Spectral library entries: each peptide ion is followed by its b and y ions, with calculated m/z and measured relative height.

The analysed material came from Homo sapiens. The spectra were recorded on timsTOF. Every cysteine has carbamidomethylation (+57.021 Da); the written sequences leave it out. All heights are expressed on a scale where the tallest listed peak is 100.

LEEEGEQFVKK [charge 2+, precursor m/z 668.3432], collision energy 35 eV
243.134|79 b2
275.208|94 y2
372.177|58 b3
374.276|94 y3
501.219|36 b4
521.345|48 y4
558.241|61 b5
649.403|52 y5
687.283|62 b6
778.446|46 y6
815.342|55 b7
835.467|79 y7
962.410|100 b8
964.510|53 y8
1061.479|90 b9
1093.552|70 y9
1222.595|36 y10

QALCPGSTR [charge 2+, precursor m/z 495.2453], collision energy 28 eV
313.187|26 b3
420.220|45 y4
473.218|49 b4
517.273|100 y5
677.304|24 y6
714.324|16 b7
790.388|33 y7
861.425|54 y8

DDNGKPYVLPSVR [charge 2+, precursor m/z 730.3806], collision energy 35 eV
345.104|37 b3
402.126|100 b4
458.272|49 y4
530.221|88 b5
571.356|75 y5
627.273|21 b6
670.425|29 y6
790.337|34 b7
833.488|28 y7
889.405|42 b8
930.541|82 y8
1002.489|35 b9
1058.636|17 y9
1099.542|26 b10
1115.657|55 y10

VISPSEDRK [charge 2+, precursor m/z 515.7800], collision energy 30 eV
213.160|40 b2
303.214|28 y2
418.241|30 y3
547.283|31 y4
634.315|39 y5
728.346|24 b7
731.368|24 y6
818.400|100 y7
931.484|39 y8

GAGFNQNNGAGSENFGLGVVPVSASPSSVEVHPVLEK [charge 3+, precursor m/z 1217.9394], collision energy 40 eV
704.378|90 y13(2+)
722.420|28 y6
803.343|46 b8
881.473|66 y17(2+)
931.402|44 b10
950.531|22 y8
1009.052|100 y20(2+)
1320.716|24 y12
1407.748|23 y13

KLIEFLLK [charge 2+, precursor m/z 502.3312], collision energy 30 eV
242.186|38 b2
260.197|33 y2
355.270|28 b3
373.281|28 y3
484.313|36 b4
520.349|45 y4
631.381|35 b5
649.392|89 y5
744.465|47 b6
762.476|100 y6
857.549|30 b7
875.560|98 y7

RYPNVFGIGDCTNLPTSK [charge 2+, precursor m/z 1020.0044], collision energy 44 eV
335.193|72 y3
432.245|100 y4
834.426|81 b7
947.510|49 b8
1494.679|63 b13

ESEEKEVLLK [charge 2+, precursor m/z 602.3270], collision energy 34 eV
260.197|67 y2
346.124|40 b3
373.281|46 y3
472.349|43 y4
475.167|51 b4
601.392|19 y5
603.262|33 b5
729.487|31 y6
732.305|23 b6
831.373|36 b7
858.529|100 y7
944.457|41 b8
987.572|56 y8
1057.541|25 b9
1074.604|33 y9

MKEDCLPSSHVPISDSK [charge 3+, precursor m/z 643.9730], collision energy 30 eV
260.143|42 b2
549.288|22 y5
577.296|100 y11(2+)
593.255|46 b10(2+)
646.341|38 y6
745.409|27 y7
777.327|38 b6
835.888|24 y15(2+)
848.887|20 b15(2+)
899.936|25 y16(2+)
1048.444|17 b9
1153.585|18 y11
1284.571|20 b11

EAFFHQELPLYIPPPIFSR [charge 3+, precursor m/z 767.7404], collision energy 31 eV
358.708|18 y6(2+)
407.235|37 y7(2+)
409.219|21 y3
463.777|36 y8(2+)
501.738|31 b8(2+)
550.264|28 b9(2+)
606.806|19 b10(2+)
619.356|16 y5
650.377|34 y11(2+)
688.338|100 b11(2+)
716.409|18 y6
744.880|40 b12(2+)
760.341|8 b6
771.440|11 y13(2+)
793.406|13 b13(2+)
813.462|38 y7
835.469|24 y14(2+)
889.384|19 b7
926.546|20 y8
1002.468|10 b8
1089.609|8 y9
1099.521|35 b9
1202.693|13 y10
1212.605|15 b10
1375.668|28 b11
1488.752|12 b12

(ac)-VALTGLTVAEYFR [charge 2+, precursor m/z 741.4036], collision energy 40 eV
213.123|68 b2
322.187|32 y2
326.207|57 b3
427.255|43 b4
484.277|50 b5
485.251|25 y3
597.361|50 b6
614.293|49 y4
685.330|73 y5
698.408|41 b7
784.399|100 y6
885.446|79 y7
998.531|43 y8
1055.552|16 y9
1156.600|59 y10
1269.684|34 y11

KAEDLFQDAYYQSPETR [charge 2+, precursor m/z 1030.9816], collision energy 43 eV
704.361|100 b6
880.416|58 y7
1018.484|60 b9
1043.479|64 y8
1504.670|43 y12

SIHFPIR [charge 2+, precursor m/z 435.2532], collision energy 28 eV
288.203|10 y2
338.182|77 b3
385.256|43 y3
485.251|29 b4
532.324|100 y4
669.383|58 y5